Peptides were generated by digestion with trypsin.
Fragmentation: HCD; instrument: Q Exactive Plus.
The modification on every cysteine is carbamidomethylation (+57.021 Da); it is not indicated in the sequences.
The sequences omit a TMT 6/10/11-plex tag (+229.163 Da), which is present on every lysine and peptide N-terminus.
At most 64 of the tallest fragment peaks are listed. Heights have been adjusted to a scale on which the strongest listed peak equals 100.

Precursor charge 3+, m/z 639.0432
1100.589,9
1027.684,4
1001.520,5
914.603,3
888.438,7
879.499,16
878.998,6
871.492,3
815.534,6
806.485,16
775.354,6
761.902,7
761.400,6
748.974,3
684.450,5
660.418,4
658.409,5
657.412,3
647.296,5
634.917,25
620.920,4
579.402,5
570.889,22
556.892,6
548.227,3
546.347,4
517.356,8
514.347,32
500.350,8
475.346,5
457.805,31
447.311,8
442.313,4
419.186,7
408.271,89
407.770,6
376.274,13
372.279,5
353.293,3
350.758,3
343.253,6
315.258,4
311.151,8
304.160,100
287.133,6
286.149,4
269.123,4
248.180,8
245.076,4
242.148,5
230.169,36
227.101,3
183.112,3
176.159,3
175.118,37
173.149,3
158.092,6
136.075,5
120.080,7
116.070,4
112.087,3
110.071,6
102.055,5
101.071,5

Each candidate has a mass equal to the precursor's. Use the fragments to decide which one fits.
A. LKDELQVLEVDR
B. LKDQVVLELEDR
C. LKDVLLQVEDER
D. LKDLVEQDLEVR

C, sequence LKDVLLQVEDER. The b and y ion matches total 6 for A, 8 for B, 22 for C and 9 for D.

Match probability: 0.99
Peak annotations: 101.071 = imm(Q); 102.055 = imm(E); 112.087 = imm(R-NH3); 158.092 = y1-NH3; 175.118 = y1; 230.169 = intact tag; 242.148 = internal LQ; 245.076 = internal ED; 286.149 = y2-H2O; 287.133 = y2-NH3; 304.160 = y2; 315.258 = a1; 343.253 = b1; 350.758 = b2²⁺; 408.271 = b3²⁺; 419.186 = y3; 457.805 = b4²⁺; 514.347 = b5²⁺; 548.227 = y4; 570.889 = b6²⁺; 634.917 = b7²⁺; 647.296 = y5; 684.450 = b8²⁺; 748.974 = b9²⁺; 775.354 = y6; 806.485 = b10²⁺; 815.534 = b3; 888.438 = y7; 914.603 = b4; 1001.520 = y8; 1027.684 = b5; 1100.589 = y9